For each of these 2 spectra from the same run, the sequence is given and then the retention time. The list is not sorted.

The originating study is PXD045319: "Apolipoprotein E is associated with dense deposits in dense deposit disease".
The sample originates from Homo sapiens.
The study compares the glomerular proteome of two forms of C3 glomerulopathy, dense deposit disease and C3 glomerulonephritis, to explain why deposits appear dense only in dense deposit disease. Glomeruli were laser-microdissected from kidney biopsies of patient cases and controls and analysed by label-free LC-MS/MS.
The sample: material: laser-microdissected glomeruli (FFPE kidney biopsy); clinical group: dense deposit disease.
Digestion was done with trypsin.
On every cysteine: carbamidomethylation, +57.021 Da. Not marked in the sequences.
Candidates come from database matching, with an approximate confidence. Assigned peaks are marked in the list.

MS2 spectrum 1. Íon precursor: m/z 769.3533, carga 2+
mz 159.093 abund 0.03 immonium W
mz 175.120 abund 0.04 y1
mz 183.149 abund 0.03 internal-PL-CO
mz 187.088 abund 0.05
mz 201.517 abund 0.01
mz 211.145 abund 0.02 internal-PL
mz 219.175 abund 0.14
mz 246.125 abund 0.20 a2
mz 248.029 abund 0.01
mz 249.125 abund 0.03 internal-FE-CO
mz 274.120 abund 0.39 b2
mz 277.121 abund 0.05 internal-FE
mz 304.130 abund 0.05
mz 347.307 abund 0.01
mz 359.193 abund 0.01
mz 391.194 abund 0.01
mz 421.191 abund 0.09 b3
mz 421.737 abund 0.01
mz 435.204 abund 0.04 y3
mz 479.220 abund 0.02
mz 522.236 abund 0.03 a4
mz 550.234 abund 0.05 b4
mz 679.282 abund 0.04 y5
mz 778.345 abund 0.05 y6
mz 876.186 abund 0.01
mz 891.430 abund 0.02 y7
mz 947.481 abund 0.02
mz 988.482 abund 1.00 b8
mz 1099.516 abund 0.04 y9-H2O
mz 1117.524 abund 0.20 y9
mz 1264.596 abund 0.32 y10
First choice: SWFEPLVEDMQ[+0.9840]R, probability 98%
RT (min): 72.4

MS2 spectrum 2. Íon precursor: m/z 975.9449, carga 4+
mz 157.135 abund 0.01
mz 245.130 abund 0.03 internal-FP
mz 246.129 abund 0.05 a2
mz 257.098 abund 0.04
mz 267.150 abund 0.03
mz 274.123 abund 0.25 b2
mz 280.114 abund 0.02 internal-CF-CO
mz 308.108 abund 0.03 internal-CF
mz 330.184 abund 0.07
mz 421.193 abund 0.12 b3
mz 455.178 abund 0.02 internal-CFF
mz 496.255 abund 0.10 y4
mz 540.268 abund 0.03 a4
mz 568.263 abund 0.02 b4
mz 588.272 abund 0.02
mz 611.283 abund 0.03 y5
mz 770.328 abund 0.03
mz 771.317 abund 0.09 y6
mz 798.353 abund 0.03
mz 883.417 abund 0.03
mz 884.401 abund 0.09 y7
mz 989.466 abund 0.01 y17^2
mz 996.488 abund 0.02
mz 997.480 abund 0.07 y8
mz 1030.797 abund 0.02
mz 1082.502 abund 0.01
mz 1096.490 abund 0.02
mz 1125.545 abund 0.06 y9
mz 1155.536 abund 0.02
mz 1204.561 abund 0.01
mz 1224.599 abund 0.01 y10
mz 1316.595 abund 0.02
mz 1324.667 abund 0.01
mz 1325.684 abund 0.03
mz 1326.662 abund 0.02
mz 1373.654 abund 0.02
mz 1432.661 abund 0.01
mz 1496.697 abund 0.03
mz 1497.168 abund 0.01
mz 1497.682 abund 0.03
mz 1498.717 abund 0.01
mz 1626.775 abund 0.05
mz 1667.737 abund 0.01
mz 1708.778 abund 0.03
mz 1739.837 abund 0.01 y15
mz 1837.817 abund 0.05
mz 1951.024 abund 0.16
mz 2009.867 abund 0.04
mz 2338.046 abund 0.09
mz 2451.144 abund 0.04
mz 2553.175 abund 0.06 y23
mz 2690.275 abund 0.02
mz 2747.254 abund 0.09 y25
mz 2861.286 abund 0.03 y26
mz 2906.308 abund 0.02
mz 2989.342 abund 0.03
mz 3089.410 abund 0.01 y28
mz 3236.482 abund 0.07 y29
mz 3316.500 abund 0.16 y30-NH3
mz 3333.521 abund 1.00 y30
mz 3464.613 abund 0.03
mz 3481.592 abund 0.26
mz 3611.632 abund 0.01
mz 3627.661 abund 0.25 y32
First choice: LCFFPFVENGHSESSGQTHLEGDTVQIICN[+0.9840]TGYR, probability 99%
RT (min): 66.7